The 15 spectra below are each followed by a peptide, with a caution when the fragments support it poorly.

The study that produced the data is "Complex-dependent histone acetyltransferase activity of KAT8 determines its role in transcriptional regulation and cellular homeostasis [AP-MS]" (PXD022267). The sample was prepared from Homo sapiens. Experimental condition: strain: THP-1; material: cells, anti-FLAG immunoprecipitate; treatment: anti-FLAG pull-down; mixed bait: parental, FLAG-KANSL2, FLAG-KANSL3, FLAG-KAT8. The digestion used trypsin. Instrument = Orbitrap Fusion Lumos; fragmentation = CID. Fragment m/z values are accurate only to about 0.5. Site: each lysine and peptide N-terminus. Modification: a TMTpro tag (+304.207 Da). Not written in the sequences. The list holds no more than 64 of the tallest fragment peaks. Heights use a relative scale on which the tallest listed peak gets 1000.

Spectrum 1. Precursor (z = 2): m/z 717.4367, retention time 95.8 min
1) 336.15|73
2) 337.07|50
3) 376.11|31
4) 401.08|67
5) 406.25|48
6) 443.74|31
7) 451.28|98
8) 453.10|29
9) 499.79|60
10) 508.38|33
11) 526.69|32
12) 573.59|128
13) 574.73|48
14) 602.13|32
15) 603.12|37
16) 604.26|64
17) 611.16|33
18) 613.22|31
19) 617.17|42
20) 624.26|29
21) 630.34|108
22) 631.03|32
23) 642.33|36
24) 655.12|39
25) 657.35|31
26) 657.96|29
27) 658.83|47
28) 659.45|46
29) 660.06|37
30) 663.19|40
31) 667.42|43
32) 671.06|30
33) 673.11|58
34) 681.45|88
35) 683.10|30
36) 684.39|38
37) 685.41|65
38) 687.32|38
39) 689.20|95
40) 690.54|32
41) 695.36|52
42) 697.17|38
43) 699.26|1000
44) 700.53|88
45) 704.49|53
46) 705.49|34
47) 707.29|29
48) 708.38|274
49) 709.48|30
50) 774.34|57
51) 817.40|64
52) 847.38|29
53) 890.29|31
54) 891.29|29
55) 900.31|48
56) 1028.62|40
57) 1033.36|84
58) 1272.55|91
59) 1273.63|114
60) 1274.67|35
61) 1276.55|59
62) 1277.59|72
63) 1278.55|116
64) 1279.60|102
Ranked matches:
- TQGLLSEILR (0.45)
- something unlisted (0.55)
Labelled peaks:
| m/z | ion |
|---|---|
| 401.08 | y3 |
| 406.25 | b1 |
| 451.28 | y8²⁺ |
| 617.17 | y5 |
| 687.32 | b4-NH3 |
| 704.49 | b4 |
| 708.38 | prec-H2O²⁺ |
| 817.40 | b5 |
| 900.31 | y8 |
| 1028.62 | y9 |
| 1033.36 | b7 |

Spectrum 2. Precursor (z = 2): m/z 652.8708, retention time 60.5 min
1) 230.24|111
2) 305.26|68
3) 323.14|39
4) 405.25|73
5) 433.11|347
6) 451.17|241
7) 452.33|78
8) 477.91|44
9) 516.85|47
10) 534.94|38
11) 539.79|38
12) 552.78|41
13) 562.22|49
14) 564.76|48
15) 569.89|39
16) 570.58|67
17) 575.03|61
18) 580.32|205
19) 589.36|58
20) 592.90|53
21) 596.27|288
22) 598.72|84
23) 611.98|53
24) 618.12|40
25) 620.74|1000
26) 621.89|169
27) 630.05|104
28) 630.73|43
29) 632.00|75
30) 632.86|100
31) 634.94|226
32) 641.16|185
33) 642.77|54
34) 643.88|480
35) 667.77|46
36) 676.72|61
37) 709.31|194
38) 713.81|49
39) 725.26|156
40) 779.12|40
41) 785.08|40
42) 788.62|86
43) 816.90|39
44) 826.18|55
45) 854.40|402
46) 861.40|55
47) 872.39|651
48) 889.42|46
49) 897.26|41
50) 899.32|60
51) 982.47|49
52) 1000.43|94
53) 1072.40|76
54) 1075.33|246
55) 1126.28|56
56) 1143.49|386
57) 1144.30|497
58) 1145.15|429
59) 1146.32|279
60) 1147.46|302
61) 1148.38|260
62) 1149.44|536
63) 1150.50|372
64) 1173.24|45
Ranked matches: no reliable match

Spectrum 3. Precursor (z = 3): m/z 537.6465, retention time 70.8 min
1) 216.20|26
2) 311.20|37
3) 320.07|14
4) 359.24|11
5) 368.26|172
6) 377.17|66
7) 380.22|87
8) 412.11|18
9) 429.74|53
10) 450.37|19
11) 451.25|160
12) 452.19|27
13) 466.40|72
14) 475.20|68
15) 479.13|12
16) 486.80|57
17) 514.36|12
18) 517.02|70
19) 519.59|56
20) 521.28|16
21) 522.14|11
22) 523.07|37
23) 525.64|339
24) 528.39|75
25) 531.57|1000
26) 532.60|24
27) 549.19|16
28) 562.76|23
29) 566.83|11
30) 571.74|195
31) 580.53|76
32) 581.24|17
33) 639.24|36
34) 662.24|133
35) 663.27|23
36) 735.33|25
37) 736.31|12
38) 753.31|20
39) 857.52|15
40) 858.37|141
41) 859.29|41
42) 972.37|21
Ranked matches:
- EDLPVNTSK (0.80)
- something unlisted (0.20)
Labelled peaks:
| m/z | ion |
|---|---|
| 368.26 | y4-H2O²⁺ |
| 377.17 | y4²⁺ |
| 380.22 | b4²⁺ |
| 429.74 | b5²⁺ |
| 451.25 | y1 |
| 452.19 | y1+i |
| 475.20 | y6²⁺ |
| 486.80 | b6²⁺ |
| 528.39 | b7-H2O²⁺ |
| 571.74 | b8-H2O²⁺ |
| 639.24 | y3 |
| 662.24 | b3 |
| 663.27 | b3+i |
| 735.33 | y4-H2O |
| 736.31 | y4-H2O+i |
| 753.31 | y4 |
| 858.37 | b5 |
| 859.29 | b5+i |
| 972.37 | b6 |

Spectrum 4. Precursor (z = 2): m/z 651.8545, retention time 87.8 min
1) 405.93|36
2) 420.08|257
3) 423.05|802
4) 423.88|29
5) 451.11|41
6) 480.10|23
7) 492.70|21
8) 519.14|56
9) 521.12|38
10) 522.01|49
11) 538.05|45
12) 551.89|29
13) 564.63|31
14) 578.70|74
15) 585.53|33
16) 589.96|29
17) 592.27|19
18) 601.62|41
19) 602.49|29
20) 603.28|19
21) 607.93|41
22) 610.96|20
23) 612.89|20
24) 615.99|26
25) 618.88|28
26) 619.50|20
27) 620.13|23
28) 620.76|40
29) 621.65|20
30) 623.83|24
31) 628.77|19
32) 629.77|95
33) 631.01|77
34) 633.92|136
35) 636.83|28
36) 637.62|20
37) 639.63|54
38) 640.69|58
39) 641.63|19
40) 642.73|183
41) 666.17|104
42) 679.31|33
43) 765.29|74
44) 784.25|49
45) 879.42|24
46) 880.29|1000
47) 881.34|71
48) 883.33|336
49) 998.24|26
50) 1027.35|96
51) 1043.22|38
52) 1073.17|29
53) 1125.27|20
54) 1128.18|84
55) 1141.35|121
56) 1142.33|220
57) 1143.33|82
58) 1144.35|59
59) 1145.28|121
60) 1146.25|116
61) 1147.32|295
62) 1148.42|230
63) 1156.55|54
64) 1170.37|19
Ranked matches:
- DVFVDFTR (0.95)
Elemental formula: C54[13C]7H92N12[15N]2O17 | Precursor error: +0.3 ppm | Bonds covered: 6 of 7 | Organism: Homo sapiens
Labelled peaks:
| m/z | ion |
|---|---|
| 420.08 | b1 |
| 423.05 | y3 |
| 423.88 | y3+i |
| 519.14 | b2 |
| 521.12 | y4-NH3 |
| 538.05 | y4 |
| 642.73 | prec-H2O²⁺ |
| 666.17 | b3 |
| 765.29 | b4 |
| 784.25 | y6 |
| 880.29 | b5 |
| 881.34 | b5+i |
| 883.33 | y7 |
| 1027.35 | b6 |

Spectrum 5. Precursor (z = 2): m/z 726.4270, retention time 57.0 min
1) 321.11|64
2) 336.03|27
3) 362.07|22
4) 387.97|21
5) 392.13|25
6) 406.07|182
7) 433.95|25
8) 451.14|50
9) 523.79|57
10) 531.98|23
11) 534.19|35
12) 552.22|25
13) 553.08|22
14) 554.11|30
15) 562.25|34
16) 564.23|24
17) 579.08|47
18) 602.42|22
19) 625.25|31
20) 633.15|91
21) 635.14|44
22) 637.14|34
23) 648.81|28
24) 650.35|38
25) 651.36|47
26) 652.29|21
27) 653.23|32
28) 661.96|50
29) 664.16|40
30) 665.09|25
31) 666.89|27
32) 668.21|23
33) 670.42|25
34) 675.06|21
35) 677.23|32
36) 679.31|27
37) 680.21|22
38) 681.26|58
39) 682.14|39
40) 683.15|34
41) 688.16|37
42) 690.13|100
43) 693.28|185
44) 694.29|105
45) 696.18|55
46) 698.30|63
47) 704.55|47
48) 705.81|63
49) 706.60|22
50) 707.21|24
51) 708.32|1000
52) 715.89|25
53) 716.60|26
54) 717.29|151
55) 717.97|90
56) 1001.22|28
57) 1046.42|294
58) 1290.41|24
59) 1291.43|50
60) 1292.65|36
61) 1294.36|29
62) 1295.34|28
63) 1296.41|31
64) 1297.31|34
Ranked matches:
- TPGQNAQK (0.60)
- something unlisted (0.40)
Labelled peaks:
| m/z | ion |
|---|---|
| 406.07 | b1 |
| 451.14 | y1 |
| 562.25 | y2-NH3 |
| 633.15 | y3-NH3 |
| 650.35 | y3 |
| 688.16 | b4 |
| 717.29 | prec-H2O²⁺ |
| 1046.42 | y7 |

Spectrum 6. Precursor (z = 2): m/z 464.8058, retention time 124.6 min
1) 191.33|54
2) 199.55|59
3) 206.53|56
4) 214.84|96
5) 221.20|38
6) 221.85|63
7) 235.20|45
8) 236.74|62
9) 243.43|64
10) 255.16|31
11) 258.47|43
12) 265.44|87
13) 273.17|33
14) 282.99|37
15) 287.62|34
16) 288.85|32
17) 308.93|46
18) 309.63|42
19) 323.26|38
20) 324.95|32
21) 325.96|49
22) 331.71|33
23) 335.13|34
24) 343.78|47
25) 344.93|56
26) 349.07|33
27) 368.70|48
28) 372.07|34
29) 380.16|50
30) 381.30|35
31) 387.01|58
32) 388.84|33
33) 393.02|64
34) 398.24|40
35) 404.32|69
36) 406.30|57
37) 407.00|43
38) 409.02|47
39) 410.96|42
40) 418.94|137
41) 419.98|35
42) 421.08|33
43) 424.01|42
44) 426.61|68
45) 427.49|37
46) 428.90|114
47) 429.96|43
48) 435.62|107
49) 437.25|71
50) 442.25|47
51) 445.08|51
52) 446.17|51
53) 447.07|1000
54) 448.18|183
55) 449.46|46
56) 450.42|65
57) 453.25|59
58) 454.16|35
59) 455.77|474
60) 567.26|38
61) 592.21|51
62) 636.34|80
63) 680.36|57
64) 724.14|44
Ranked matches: no reliable match

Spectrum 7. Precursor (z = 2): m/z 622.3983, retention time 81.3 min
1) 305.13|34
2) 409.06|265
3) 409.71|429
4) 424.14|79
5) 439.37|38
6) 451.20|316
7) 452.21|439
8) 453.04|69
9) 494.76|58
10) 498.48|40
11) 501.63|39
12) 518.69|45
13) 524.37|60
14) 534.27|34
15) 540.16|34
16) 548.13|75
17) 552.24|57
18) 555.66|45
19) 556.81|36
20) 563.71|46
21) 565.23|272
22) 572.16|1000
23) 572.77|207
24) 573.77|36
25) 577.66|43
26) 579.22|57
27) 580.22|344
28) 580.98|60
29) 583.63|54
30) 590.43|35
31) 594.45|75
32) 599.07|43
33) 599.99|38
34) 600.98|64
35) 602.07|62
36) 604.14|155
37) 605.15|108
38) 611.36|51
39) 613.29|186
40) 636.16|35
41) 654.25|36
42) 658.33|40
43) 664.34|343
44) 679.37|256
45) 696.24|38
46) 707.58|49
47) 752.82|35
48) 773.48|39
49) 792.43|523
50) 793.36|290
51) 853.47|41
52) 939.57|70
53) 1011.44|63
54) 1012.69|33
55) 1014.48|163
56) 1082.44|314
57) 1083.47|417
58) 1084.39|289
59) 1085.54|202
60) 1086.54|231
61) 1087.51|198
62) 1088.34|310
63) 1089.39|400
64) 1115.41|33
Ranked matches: unknown

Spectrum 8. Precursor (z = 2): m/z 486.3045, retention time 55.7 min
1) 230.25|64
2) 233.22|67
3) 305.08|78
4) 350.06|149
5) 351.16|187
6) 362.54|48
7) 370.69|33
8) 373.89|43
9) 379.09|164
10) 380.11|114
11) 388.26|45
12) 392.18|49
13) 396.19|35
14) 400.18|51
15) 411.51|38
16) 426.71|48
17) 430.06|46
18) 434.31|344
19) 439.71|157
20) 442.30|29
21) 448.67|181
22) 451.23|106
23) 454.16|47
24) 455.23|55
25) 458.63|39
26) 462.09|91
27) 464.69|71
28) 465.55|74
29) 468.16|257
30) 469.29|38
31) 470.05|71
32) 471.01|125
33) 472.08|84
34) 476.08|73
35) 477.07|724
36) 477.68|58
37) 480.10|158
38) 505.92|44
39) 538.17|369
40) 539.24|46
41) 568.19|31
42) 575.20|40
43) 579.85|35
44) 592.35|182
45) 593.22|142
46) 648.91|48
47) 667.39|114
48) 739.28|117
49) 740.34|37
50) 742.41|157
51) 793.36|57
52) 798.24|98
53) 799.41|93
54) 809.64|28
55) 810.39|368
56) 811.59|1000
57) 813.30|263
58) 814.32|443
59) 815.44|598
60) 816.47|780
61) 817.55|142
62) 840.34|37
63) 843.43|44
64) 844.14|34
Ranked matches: no peptide assigned

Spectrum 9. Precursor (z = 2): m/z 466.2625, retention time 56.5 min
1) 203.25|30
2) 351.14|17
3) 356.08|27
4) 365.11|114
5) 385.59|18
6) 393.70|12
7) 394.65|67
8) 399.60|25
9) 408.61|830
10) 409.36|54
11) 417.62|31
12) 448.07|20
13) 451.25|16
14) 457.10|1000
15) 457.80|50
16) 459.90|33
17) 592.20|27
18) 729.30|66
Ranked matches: unidentified

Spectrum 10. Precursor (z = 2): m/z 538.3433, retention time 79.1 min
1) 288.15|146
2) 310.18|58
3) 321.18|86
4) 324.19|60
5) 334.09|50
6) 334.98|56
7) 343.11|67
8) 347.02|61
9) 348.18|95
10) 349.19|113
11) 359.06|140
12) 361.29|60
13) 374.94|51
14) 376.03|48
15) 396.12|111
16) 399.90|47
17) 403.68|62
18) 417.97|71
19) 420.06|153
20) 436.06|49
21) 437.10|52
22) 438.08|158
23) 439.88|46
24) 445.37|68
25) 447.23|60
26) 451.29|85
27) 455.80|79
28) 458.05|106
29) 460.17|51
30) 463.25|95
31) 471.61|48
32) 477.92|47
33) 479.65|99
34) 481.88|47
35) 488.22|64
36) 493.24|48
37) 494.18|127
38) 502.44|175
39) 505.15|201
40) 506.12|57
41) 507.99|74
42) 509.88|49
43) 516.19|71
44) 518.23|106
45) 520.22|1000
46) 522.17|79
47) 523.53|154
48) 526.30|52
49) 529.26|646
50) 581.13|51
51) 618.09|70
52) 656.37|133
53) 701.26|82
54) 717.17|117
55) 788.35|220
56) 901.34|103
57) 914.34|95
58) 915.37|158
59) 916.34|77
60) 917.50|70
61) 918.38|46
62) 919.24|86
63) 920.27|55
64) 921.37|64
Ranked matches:
- DLALAIR (0.40)
- LEAVALR (0.15)
- something unlisted (0.45)
Labelled peaks under the best match:
| m/z | ion |
|---|---|
| 288.15 | y2 |
| 359.06 | y3 |
| 420.06 | b1 |
| 505.15 | a2 |
| 529.26 | prec-H2O²⁺ |
| 656.37 | y6 |
| 717.17 | b4 |
| 788.35 | b5 |
| 901.34 | b6 |

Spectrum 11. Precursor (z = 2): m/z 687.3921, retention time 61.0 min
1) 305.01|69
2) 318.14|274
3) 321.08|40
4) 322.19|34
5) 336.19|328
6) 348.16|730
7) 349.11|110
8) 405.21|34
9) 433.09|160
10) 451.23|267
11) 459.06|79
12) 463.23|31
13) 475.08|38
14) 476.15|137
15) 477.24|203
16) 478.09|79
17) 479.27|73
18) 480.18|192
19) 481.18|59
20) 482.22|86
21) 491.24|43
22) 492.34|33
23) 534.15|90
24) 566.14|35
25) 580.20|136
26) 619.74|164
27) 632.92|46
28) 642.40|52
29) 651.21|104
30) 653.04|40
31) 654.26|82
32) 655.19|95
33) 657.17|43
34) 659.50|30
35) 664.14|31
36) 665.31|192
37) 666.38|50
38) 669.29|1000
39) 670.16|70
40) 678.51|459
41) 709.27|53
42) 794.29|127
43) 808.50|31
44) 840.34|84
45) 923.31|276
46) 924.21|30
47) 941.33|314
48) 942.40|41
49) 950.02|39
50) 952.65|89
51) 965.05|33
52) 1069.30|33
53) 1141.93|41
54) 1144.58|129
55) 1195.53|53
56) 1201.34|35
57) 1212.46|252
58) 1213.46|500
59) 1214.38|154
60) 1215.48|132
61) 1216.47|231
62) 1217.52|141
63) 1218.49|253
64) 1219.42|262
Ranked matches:
- SSSVEEK (0.35)
- something unlisted (0.65)
Labelled peaks:
| m/z | ion |
|---|---|
| 451.23 | y1 |
| 566.14 | b3 |
| 580.20 | y2 |
| 665.31 | b4 |
| 666.38 | b4+i |
| 678.51 | prec-H2O²⁺ |
| 709.27 | y3 |
| 794.29 | b5 |
| 808.50 | y4 |
| 923.31 | b6 |
| 924.21 | b6+i |

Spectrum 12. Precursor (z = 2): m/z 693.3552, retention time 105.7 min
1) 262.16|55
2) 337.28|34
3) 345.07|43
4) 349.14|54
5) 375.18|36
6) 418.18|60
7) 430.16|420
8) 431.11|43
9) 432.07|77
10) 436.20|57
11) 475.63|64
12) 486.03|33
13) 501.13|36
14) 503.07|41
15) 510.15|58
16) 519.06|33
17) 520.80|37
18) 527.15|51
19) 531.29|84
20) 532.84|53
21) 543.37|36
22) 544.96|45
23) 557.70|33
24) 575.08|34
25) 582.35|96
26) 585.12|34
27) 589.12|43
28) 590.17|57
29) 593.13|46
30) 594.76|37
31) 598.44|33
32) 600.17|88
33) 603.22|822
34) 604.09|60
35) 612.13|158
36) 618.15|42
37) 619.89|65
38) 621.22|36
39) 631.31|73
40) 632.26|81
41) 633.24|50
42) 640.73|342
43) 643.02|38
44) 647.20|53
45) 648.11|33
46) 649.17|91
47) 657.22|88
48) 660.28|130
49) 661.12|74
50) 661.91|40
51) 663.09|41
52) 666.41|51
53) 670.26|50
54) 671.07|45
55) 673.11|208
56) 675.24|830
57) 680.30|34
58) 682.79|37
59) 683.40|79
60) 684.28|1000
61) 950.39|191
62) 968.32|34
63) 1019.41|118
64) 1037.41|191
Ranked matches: none found

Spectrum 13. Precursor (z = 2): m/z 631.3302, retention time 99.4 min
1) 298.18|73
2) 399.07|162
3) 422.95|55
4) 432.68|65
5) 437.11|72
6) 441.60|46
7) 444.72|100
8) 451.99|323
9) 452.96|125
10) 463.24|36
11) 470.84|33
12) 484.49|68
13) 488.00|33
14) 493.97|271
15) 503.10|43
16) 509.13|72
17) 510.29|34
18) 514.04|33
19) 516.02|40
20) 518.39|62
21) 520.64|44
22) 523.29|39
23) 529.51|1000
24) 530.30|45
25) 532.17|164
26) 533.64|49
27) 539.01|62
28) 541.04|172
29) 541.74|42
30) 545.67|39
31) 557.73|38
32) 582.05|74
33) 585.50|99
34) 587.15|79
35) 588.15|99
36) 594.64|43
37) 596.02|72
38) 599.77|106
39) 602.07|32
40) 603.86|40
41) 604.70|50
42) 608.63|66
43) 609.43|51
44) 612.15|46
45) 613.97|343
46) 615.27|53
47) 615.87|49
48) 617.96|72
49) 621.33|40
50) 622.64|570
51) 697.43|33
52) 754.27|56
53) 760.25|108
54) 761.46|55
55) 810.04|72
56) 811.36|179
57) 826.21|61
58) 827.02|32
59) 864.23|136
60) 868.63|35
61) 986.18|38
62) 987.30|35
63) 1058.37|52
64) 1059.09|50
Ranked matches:
- FGPPGPEAW (0.30)
- something unlisted (0.70)
Labelled peaks:
| m/z | ion |
|---|---|
| 451.99 | b1 |
| 452.96 | b1+i |
| 509.13 | b2 |
| 541.04 | y5-H2O |
| 588.15 | b3-H2O |
| 760.25 | b5 |
| 810.04 | y8 |

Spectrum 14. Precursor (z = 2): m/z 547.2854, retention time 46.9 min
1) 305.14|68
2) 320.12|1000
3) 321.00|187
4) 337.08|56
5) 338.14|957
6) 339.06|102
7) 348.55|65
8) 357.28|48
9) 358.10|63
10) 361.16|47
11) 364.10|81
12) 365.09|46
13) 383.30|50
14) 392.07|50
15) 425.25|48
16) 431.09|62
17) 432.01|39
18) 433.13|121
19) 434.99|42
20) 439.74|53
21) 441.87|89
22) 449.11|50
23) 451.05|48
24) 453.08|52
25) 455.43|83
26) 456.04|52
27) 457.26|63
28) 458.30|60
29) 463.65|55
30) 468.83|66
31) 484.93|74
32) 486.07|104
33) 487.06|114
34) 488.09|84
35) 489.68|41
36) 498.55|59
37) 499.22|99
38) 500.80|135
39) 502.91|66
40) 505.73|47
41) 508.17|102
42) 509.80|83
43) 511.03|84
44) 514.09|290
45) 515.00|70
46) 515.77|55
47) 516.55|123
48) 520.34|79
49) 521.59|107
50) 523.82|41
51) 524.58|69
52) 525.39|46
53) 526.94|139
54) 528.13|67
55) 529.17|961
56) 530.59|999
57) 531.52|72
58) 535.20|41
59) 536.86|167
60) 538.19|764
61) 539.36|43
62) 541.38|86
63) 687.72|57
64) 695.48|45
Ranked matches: not identified

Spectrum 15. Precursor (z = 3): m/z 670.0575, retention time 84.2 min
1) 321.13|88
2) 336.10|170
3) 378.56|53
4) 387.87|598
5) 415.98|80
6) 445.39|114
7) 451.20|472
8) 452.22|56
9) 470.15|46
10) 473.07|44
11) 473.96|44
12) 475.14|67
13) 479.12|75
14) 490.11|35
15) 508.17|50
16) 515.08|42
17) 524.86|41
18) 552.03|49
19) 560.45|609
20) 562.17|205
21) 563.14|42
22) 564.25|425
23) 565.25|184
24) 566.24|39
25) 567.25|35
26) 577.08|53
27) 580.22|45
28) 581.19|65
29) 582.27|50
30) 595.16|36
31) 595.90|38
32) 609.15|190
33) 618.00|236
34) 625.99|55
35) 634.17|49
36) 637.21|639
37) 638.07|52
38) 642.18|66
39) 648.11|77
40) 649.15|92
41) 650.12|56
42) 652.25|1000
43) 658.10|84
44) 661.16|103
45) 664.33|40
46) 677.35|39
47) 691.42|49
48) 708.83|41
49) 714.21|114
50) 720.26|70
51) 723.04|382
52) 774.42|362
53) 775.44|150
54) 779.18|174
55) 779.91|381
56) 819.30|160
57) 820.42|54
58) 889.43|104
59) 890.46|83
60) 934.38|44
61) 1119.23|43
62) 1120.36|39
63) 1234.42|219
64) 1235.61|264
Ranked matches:
- SGSLAVDNADPILK (0.98)
Elemental formula: C76[13C]14H152N18[15N]4O28 | Precursor error: +0.5 ppm | Bonds covered: 10 of 13 | Organism: Homo sapiens
Labelled peaks:
| m/z | ion |
|---|---|
| 387.87 | y4²⁺ |
| 445.39 | y5²⁺ |
| 451.20 | y1 |
| 452.22 | y1+i |
| 508.17 | a3 |
| 524.86 | b8²⁺ |
| 560.45 | b9²⁺ |
| 564.25 | y2 |
| 565.25 | y2+i |
| 595.16 | y8²⁺ |
| 609.15 | b10-H2O²⁺ or b10-NH3²⁺ |
| 618.00 | b10²⁺ |
| 649.15 | b4 |
| 677.35 | y3 |
| 714.21 | b12-H2O²⁺ or b12-NH3²⁺ |
| 720.26 | b5 |
| 723.04 | b12²⁺ |
| 774.42 | y4 |
| 775.44 | y4+i |
| 779.91 | b13²⁺ |
| 819.30 | b6 |
| 820.42 | b6+i |
| 889.43 | y5 |
| 934.38 | b7 |
| 1234.42 | b10 |